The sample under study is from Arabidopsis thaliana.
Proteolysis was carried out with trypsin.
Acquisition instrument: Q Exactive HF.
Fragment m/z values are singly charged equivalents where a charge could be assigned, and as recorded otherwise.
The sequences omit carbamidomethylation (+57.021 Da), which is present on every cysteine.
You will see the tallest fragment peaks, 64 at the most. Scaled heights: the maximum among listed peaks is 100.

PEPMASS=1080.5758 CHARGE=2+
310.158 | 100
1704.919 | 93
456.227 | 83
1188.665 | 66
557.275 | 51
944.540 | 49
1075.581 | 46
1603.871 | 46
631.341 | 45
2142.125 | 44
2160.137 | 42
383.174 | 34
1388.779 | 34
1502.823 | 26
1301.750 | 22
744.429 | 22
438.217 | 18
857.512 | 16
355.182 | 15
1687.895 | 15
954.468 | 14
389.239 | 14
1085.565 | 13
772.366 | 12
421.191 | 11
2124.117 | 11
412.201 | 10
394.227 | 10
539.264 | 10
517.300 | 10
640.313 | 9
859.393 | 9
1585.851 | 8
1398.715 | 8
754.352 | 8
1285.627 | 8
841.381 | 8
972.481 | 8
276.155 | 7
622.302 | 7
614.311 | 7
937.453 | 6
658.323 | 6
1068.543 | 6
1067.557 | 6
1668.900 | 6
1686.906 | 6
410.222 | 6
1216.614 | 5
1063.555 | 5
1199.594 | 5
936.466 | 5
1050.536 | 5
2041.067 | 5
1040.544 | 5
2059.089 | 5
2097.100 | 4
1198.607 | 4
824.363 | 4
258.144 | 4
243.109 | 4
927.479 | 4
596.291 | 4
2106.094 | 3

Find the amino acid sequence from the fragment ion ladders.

The precursor ion at m/z 1080.5758 carries charge 2+, so its neutral mass is 2159.137 Da.

Here is the y series, read from the C-terminus and starting from water plus a proton (19.018):
y2 276.155: +257.137 = tentatively E + K, or R + T, order unknown
y3 389.239: +113.084 = L/I
y4 517.300: +128.061 = Q
y5 631.341: +114.041 = N
y6 744.429: +113.088 = L/I
y7 857.512: +113.083 = L/I
y8 944.540: +87.028 = S
y9 1075.581: +131.041 = M
y10 1188.665: +113.084 = L/I
y11 1301.750: +113.085 = L/I
y12 1388.779: +87.029 = S
y13 1502.823: +114.044 = N
y14 1603.871: +101.048 = T
y15 1704.919: +101.048 = T
y16 2059.089: +354.170 = K(+226.08)
From the last y ion up to MH+: 101.06 = T

The b series is read from the N-terminus and starts from a proton (1.007):
b ion 456.227: +455.220 = an open gap
b ion 557.275: +101.048 = T
b ion 658.323: +101.048 = T
b ion 772.366: +114.043 = N
b ion 859.393: +87.027 = S
b ion 972.481: +113.088 = L/I
b ion 1085.565: +113.084 = L/I
b ion 1216.614: +131.049 = M

Combined: TK[Biotin]TTNSLLMSLLNQL(257.137 Da). These steps give only the mass of each gap. I and L are not distinguished.

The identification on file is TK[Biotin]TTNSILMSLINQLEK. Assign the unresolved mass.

The gap of 257.137 is EK, calculated 257.138.
The peptide's calculated mass is 2159.133 Da.

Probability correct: 0.90
Assignments:
243.109	int(NQ)
258.144	y2-H2O
276.155	y2
389.239	y3
438.217	b2-H2O
456.227	b2
517.300	y4
539.264	b3-H2O
557.275	b3
614.311	y5-NH3
631.341	y5
640.313	b4-H2O
658.323	b4
744.429	y6
754.352	b5-H2O
772.366	b5
841.381	b6-H2O
857.512	y7
859.393	b6
944.540	y8
954.468	b7-H2O
972.481	b7
1067.557	b8-H2O
1068.543	b8-NH3
1075.581	y9
1085.565	b8
1188.665	y10
1216.614	b9
1285.627	b10-H2O
1301.750	y11
1388.779	y12
1398.715	b11-H2O
1502.823	y13
1585.851	y14-H2O
1603.871	y14
1686.906	y15-H2O
1687.895	y15-NH3
1704.919	y15
2041.067	y16-H2O
2059.089	y16
2160.137	precursor